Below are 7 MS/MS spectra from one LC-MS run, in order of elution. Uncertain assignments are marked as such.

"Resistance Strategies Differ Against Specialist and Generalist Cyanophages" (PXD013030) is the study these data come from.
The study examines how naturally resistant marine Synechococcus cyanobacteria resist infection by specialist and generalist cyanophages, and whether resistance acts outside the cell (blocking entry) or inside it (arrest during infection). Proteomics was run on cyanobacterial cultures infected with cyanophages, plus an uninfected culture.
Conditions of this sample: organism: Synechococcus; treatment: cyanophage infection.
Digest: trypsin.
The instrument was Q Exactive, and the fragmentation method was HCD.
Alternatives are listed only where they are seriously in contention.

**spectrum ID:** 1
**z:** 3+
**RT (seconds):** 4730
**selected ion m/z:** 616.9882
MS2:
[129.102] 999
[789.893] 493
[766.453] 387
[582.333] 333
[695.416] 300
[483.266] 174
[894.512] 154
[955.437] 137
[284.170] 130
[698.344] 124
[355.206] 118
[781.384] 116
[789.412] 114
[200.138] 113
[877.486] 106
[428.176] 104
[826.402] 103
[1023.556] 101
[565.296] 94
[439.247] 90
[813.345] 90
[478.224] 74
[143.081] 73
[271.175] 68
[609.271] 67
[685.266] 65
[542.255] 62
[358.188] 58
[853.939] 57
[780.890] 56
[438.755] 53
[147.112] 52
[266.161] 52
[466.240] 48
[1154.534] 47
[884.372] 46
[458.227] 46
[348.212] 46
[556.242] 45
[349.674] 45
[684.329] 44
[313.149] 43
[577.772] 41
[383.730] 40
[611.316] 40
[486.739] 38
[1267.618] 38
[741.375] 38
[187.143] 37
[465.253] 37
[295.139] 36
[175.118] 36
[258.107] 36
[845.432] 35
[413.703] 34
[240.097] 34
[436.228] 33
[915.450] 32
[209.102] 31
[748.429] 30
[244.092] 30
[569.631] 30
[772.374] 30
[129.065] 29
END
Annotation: [(147.112, "y1 +K"), (284.170, "y2 +H"), (355.206, "y3 +A"), (483.266, "y4 +Q"), (582.333, "y5 +V"), (695.416, "y6 +L"), (348.212, "y6++"), (766.453, "y7 +A"), (383.730, "y7++"), (894.512, "y8 +Q"), (1023.556, "y9 +E"), (789.893, "y14++"), (853.939, "y15++ +K"), (569.631, "y15+++"), (143.081, "b2 +AA"), (271.175, "b3 +K"), (698.344, "b7"), (349.674, "b7++"), (826.402, "b8 +Q"), (413.703, "b8++"), (955.437, "b9 +E"), (478.224, "b9++"), (542.255, "b10++ +Q"), (1154.534, "b11 +A"), (577.772, "b11++"), (1267.618, "b12 +L"), (129.102, "y1-H2O"), (266.161, "y2-H2O"), (465.253, "y4-H2O"), (466.240, "y4-NH3"), (877.486, "y8-NH3"), (439.247, "y8-NH3++"), (780.890, "y14-H2O++"), (781.384, "y14-NH3++"), (845.432, "y15-NH3++"), (611.316, "parent-NH3+++"), (200.138, "internal AK"), (209.102, "internal AH"), (240.097, "internal QE-H2O"), (244.092, "internal QD"), (258.107, "internal QE"), (295.139, "internal PSQ-H2O"), (313.149, "internal PSQ"), (428.176, "internal PSQD"), (436.228, "internal VQAH")]
Matches:
1) AAKPSQDQEQALVQAHK: secure
Calculated monoisotopic mass: 1847.9490 Da; Matched intensity: 84%; Order not fixed by the main ion series: P4-D7

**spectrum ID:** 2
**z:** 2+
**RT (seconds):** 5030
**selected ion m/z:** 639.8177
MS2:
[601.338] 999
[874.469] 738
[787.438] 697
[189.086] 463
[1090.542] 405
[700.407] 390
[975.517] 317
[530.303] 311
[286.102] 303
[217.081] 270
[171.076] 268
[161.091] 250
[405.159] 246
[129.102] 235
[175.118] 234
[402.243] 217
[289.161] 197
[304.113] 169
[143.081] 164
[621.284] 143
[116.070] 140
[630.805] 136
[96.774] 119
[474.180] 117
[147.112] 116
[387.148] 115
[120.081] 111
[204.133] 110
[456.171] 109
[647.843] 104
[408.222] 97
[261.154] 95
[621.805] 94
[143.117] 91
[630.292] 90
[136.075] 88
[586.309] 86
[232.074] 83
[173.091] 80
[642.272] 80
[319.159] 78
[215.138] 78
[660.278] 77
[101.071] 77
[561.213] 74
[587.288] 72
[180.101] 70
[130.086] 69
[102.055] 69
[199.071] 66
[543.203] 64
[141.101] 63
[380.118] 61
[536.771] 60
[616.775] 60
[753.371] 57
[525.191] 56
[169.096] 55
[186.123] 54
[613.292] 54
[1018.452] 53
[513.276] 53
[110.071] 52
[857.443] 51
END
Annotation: [(175.118, "y1 +R"), (289.161, "y2 +N"), (402.243, "y3 +L"), (530.303, "y4 +Q"), (601.338, "y5 +A"), (700.407, "y6 +V"), (787.438, "y7 +S"), (874.469, "y8 +S"), (975.517, "y9 +T"), (1090.542, "y10 +D"), (189.086, "b2 +ST"), (304.113, "b3 +D"), (405.159, "b4 +T"), (513.276, "y4-NH3"), (857.443, "y8-NH3"), (536.771, "y10-H2O++"), (587.288, "y11-H2O++"), (171.076, "b2-H2O"), (286.102, "b3-H2O"), (387.148, "b4-H2O"), (474.180, "b5-H2O"), (561.213, "b6-H2O"), (660.278, "b7-H2O"), (161.091, "a2"), (630.805, "parent-H2O++"), (199.071, "internal TD-H2O"), (217.081, "internal TD"), (101.071, "Imm-Q")]
Matches:
1) STDTSSVAQLNR: secure
Calculated monoisotopic mass: 1277.6212 Da; Matched intensity: 70%; Order not fixed by the main ion series: S1-T2

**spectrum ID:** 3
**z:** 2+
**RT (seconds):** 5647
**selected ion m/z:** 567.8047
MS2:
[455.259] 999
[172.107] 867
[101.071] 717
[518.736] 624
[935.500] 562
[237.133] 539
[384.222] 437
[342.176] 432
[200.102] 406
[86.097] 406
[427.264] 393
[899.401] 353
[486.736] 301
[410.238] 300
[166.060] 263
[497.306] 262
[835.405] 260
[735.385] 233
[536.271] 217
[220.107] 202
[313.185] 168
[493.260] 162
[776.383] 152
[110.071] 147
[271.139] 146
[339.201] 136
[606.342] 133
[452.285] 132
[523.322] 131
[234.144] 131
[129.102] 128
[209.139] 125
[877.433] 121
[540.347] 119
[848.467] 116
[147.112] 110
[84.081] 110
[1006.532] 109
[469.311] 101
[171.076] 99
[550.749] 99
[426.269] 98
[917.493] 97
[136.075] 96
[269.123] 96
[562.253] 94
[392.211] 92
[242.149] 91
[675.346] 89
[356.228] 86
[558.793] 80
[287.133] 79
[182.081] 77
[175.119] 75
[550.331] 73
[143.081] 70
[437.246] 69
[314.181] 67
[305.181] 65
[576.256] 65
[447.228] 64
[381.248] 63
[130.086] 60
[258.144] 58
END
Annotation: [(147.112, "y1 +K"), (305.181, "y3 +TG"), (392.211, "y4 +S"), (493.260, "y5 +T"), (606.342, "y6 +I"), (735.385, "y7 +E"), (848.467, "y8 +L"), (935.500, "y9 +S"), (1006.532, "y10 +A"), (200.102, "b2 +(+57.02)-AA"), (287.133, "b3 +S"), (129.102, "y1-H2O"), (130.086, "y1-NH3"), (917.493, "y9-H2O"), (269.123, "b3-H2O"), (101.071, "a1"), (172.107, "a2"), (558.793, "parent-H2O++"), (84.081, "Imm-K-NH3"), (86.097, "Imm-L/I")]
Matches:
1) (+57.02)-AASLEITSTGK: favoured

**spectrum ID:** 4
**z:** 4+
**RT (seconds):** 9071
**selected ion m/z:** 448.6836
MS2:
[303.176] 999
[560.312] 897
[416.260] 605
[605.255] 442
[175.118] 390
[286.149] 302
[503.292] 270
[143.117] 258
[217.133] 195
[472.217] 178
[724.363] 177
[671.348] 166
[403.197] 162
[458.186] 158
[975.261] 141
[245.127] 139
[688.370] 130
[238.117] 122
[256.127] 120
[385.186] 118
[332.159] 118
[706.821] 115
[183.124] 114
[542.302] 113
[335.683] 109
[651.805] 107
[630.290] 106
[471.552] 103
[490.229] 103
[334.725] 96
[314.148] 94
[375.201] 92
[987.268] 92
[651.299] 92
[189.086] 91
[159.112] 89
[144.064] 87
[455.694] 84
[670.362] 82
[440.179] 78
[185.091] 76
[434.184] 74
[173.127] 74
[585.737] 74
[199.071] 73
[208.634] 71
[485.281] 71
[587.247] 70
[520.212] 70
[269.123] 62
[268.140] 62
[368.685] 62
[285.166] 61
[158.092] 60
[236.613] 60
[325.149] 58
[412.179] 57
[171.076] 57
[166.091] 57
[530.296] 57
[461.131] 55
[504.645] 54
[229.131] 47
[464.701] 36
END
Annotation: [(175.118, "y1 +R"), (303.176, "y2 +Q"), (416.260, "y3 +I"), (208.634, "y3++"), (503.292, "y4 +S"), (560.312, "y5 +G"), (688.370, "y6 +Q"), (245.127, "b2 +FP"), (332.159, "b3 +S"), (403.197, "b4 +A"), (490.229, "b5 +S"), (158.092, "y1-NH3"), (285.166, "y2-H2O"), (286.149, "y2-NH3"), (485.281, "y4-H2O"), (542.302, "y5-H2O"), (670.362, "y6-H2O"), (671.348, "y6-NH3"), (335.683, "y6-H2O++"), (314.148, "b3-H2O"), (385.186, "b4-H2O"), (472.217, "b5-H2O"), (987.268, "b9-H2O"), (217.133, "a2"), (375.201, "a4"), (185.091, "internal PS"), (238.117, "internal PSA-H2O"), (256.127, "internal PSA")]
Matches:
1) FPSASDMESVQGSIQR and an iron(III) ion in place of three protons (+52.911 Da), position not fixed by the fragments: probable

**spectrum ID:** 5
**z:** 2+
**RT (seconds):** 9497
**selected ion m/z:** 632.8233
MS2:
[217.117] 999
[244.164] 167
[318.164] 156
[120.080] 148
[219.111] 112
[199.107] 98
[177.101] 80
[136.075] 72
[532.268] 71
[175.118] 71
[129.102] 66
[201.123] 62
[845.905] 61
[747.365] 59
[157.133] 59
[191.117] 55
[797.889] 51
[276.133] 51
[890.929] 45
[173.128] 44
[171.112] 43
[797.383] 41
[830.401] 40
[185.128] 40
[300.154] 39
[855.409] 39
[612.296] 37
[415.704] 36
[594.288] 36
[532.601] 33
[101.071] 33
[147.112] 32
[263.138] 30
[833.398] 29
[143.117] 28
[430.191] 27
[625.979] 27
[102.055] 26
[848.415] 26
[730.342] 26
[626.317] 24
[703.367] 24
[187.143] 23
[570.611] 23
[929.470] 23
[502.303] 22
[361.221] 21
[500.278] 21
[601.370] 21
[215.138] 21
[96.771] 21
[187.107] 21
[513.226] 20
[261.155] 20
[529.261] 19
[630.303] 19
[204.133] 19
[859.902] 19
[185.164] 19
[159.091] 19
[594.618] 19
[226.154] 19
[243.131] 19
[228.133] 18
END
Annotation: [(217.117, "y2 +PT"), (318.164, "y3 +T"), (219.111, "b2 +FA"), (747.365, "b7"), (848.415, "b8 +T"), (102.055, "y1-H2O"), (199.107, "y2-H2O"), (300.154, "y3-H2O"), (730.342, "b7-NH3"), (830.401, "b8-H2O"), (929.470, "b9-H2O"), (191.117, "a2"), (143.117, "internal AV-CO"), (171.112, "internal AV"), (173.128, "internal TV-CO"), (187.107, "internal VS"), (187.143, "internal IT-CO"), (201.123, "internal TV"), (215.138, "internal IT"), (228.133, "internal NI"), (430.191, "internal SDNI"), (120.080, "Imm-F")]
Matches:
1) FAVSDNITVTPT: probable
Calculated monoisotopic mass: 1263.6347 Da; Matched intensity: 57%; Order not fixed by the main ion series: F1-A2, V3-I7, P11-T12

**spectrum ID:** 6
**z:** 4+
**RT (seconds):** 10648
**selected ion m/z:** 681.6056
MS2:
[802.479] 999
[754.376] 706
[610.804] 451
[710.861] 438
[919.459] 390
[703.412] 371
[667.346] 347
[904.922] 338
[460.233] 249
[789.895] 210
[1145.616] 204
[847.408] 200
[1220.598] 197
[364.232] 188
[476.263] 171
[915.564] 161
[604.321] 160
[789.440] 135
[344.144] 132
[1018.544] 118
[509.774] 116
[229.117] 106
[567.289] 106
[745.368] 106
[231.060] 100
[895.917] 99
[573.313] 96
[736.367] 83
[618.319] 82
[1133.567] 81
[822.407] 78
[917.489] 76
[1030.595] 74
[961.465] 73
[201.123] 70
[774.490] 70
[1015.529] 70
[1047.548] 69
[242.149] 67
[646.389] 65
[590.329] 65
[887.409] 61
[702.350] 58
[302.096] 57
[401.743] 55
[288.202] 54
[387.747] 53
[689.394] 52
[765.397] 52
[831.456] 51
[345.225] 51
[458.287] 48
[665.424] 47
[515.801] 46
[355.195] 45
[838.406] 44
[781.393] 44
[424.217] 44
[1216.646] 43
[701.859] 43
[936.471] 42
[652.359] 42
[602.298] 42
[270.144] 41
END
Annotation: [(288.202, "y2 +LR"), (476.263, "y4 +GM"), (604.321, "y5 +Q"), (789.440, "y6 +K(+57.02)"), (917.489, "y7 +Q"), (1018.544, "y8 +T"), (509.774, "y8++"), (1133.567, "y9 +D"), (567.289, "y9++"), (1220.598, "y10 +S"), (610.804, "y10++"), (667.346, "y11++ +L"), (710.861, "y12++ +S"), (754.376, "y13++ +S"), (789.895, "y14++ +A"), (847.408, "y15++ +D"), (904.922, "y16++ +D"), (961.465, "y17++ +I"), (364.232, "b3 +LLH"), (590.329, "b5 +PE"), (703.412, "b6 +L"), (802.479, "b7 +V"), (401.743, "b7++"), (915.564, "b8 +I"), (458.287, "b8++"), (1030.595, "b9 +D"), (515.801, "b9++"), (1145.616, "b10 +D"), (573.313, "b10++"), (1216.646, "b11 +A"), (701.859, "y12-H2O++"), (702.350, "y12-NH3++"), (745.368, "y13-H2O++"), (838.406, "y15-H2O++"), (895.917, "y16-H2O++"), (201.123, "internal SL"), (229.117, "internal ID"), (231.060, "internal DD"), (302.096, "internal DDA"), (344.144, "internal IDD")]
Matches:
1) LLHPELVIDDASSLSDTQK(+57.02)QGMLR: probable
Calculated monoisotopic mass: 2722.3960 Da; Matched intensity: 79%; Order not fixed by the main ion series: L1-H3, P4-E5, G21-M22, L23-R24

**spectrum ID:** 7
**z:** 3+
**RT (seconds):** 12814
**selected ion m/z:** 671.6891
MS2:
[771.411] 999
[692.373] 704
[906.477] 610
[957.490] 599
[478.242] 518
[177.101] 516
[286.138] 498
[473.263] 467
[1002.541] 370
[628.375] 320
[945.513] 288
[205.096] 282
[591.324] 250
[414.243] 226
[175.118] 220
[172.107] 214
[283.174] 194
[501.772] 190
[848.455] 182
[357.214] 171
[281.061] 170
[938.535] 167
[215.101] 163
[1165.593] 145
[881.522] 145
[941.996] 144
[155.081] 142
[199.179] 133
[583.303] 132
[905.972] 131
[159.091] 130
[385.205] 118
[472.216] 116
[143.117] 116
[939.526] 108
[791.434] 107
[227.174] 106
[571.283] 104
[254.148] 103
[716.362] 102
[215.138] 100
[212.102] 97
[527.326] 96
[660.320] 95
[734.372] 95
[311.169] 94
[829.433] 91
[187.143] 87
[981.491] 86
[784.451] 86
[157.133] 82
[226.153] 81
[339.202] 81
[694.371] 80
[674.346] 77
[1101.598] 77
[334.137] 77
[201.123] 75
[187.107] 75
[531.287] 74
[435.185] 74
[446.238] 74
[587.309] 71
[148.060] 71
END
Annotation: [(175.118, "y1 +R"), (478.242, "y4 +GVM(+15.99)"), (591.324, "y5 +L"), (692.373, "y6 +T"), (791.434, "y7 +V"), (848.455, "y8 +G"), (945.513, "y9 +P"), (473.263, "y9++"), (1002.541, "y10 +G"), (501.772, "y10++"), (1165.593, "y11 +Y"), (583.303, "y11++"), (205.096, "b2 +GF"), (334.137, "b3 +E"), (435.185, "b4 +T"), (734.372, "b7 +SVL"), (414.243, "y4-CH4SO"), (527.326, "y5-CH4SO"), (628.375, "y6-CH4SO"), (881.522, "y9-CH4SO"), (938.535, "y10-CH4SO"), (1101.598, "y11-CH4SO"), (716.362, "b7-H2O"), (829.433, "b8-H2O"), (177.101, "a2"), (212.102, "internal GPG"), (254.148, "internal PGV"), (311.169, "internal GPGV")]
Matches:
1) GFETSVLLYGPGVTLGVM(+15.99)R via the M+1 peak: secure
Calculated monoisotopic mass: 2011.0448 Da; Matched intensity: 49%; Order not fixed by the main ion series: G1-F2, S5-L7, G16-M18